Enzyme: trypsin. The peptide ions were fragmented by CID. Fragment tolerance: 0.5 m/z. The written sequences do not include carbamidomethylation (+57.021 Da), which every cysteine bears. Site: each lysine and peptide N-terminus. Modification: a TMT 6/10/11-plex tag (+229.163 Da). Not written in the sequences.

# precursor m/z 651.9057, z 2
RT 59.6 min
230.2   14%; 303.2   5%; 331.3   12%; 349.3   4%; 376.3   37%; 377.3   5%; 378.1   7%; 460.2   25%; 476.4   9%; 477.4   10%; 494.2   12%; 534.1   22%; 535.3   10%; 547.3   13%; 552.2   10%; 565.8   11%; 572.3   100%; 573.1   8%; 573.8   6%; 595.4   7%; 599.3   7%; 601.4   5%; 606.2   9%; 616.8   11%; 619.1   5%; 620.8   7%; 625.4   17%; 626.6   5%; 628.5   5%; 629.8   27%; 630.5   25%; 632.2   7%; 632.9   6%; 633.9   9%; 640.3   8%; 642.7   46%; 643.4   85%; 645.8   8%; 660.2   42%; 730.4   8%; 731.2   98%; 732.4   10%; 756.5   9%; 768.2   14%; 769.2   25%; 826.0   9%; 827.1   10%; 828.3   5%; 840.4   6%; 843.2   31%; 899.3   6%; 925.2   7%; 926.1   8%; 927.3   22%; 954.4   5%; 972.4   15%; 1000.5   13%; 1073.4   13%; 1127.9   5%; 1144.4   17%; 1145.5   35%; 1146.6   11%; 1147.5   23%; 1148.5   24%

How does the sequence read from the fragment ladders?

Neutral mass 1301.797 Da (precursor m/z 651.9057, 2+).

The y-ion series, read from the C-terminus, with a start of 19.018 (water plus a proton):
y1 376.3: +357.3 = K(+229.16)
y3 572.3: +196.0 = a mass that would fit P + V
y4 643.4: +71.1 = A
y5 756.5: +113.1 = L/I
y6 843.2: +86.7 = S
y7 972.4: +129.2 = E
Remainder from the last y ion to MH+: 330.4 = T with the terminal +229.16

b series, read from the N-terminus, starting from a proton (1.007):
b1 331.3: +330.3 = T with the terminal +229.16
b2 460.2: +128.9 = E
b3 547.3: +87.1 = S
b4 660.2: +112.9 = L/I
b5 731.2: +71.0 = A
b7 927.3: +196.1 = a mass that would fit P + V
End of the b ladder to MH+ - H2O: 357.5 = K(+229.16)

Sequence with mass gaps: TESLA<196.1>K. Leu and Ile weigh the same, so both are written L.

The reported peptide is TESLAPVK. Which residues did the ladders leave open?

PV weighs 196.121, for the gap of 196.1.
The peptide's calculated mass is 1301.796 Da.

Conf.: 99%
Ions assigned: {"y_1": 376.3, "y_3": 572.3, "y_4": 643.4, "y_5": 756.5, "y_6": 843.2, "y_7": 972.4, "b_1": 331.3, "b_2": 460.2, "b_3": 547.3, "b_4": 660.2, "b_5": 731.2, "b_7": 927.3, "y_7-H2O": 954.4, "a_1": 303.2, "a_4": 632.2, "prec-H2O^2+": 642.7, "y_1 13C": 377.3, "y_3 13C": 573.1, "b_5 13C": 732.4}